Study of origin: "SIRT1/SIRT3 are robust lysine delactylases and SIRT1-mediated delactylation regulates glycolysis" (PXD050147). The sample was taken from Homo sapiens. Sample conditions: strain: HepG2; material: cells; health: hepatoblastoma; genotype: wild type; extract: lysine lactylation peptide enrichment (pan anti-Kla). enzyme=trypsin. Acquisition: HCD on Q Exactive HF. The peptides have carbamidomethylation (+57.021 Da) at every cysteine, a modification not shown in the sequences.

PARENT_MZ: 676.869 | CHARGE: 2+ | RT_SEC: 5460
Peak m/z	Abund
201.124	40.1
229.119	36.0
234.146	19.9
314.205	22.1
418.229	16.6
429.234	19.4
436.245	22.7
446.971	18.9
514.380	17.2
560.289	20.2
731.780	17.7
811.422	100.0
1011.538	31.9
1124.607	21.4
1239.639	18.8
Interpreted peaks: 234.15 y2 | 436.25 y4 | 811.42 y7 | 1011.54 y8 | 1239.64 y10 | 229.12 b2 | 418.23 y4-H2O | 201.12 a2 | 314.21 a3 | 429.23 internal-DLK(+72.02)
Proposed peptide: IDLK(+72.02)FIDTTSK
Reliability: 0.75
Runners-up: none
Observed mass: 1351.723 Da